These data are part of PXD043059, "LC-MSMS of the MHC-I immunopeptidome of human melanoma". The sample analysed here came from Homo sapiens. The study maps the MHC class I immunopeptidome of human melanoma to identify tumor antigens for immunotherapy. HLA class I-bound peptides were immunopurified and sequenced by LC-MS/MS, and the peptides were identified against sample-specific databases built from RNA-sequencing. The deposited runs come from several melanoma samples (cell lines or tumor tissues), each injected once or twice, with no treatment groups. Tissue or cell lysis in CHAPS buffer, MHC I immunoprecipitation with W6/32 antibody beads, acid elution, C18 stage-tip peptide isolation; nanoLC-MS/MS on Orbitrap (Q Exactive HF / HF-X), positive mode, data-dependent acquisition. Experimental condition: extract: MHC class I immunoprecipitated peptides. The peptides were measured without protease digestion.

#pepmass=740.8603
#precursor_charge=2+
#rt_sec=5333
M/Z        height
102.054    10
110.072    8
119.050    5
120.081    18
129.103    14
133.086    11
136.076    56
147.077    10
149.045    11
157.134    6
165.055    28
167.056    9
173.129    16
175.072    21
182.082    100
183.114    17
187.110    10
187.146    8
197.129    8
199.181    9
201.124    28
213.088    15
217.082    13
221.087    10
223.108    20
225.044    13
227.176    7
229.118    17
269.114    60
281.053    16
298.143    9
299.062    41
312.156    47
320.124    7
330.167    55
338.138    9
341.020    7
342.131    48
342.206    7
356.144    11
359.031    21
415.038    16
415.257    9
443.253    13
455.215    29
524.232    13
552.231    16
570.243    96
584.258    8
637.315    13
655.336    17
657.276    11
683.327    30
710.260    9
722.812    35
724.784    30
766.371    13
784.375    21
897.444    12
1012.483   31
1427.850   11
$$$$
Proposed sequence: ISELPDEIDISSY
Match confidence: very high, 99%
Modifications: none
Formula: C65H101N13O26
Calculated monoisotopic mass: 1479.6981 Da
Intensity explained: 65%
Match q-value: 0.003
Taxon: Homo sapiens
Neutral mass: 1479.706 Da
Residues the ladder does not order: I1-S2, P5-D6
Interpreted peaks:
* 182.082 = y1
* 269.114 = y2
* 356.144 = y3
* 584.258 = y5
* 201.124 = b2
* 330.167 = b3
* 443.253 = b4
* 655.336 = b6
* 784.375 = b7
* 1012.483 = b9
* 338.138 = y3-H2O
* 183.114 = b2-H2O
* 312.156 = b3-H2O
* 637.315 = b6-H2O
* 766.371 = b7-H2O
* 173.129 = a2
* 415.257 = a4
* 147.077 = int SS-CO
* 175.072 = int SS
* 213.088 = int PD
* 217.082 = int SE
* 229.118 = int ID
* 342.131 = int PDE
* 342.206 = int IDI
* 455.215 = int ELPD
* 570.243 = int PDEID
* 683.327 = int PDEIDI
* 102.054 = imm E
* 136.076 = imm Y